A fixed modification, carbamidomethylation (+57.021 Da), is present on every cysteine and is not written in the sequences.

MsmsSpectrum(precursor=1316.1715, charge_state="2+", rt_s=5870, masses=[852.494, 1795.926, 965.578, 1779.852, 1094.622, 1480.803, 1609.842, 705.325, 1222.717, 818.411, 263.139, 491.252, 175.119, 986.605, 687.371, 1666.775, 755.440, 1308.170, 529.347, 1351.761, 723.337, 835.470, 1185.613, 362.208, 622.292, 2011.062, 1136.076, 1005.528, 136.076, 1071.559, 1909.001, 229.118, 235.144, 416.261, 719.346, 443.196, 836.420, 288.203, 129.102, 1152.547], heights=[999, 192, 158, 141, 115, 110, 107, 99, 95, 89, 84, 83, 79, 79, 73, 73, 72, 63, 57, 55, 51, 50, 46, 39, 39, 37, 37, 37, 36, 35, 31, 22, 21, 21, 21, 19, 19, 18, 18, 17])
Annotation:
175.119,y1
288.203,y2
416.261,y3
529.347,y4
755.440,y6
852.494,y7
965.578,y8
1094.622,y9
1222.717,y10
1351.761,y11
1480.803,y12
1609.842,y13
1795.926,y14
1909.001,y15
1005.528,y16^2
263.139,b2
362.208,b3
491.252,b4
622.292,b5
723.337,b6
836.420,b7
1666.775,b13
1779.852,b14
835.470,y7-NH3
705.325,b6-H2O
818.411,b7-H2O
235.144,a2
229.118,int(VE)
136.076,imm(Y)
Likeliest peptide: YVVEMTIWEEEKELPPELQIR
Probability: 0.99
PTMs: none | Elemental formula: C120H187N27O37S | Calculated mass: 2630.3302 Da | Error: -0.7 ppm | Explained intensity: 87% | Cleavages seen: 18 of 20 | Protein match: E3 ubiquitin-protein ligase UBR1 (UBR1, Q8IWV7) | Residues: 200-220 | Observed mass: 2630.328 Da

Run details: Source species: Homo sapiens. Protein digestion was performed with trypsin. Dissociation method: HCD.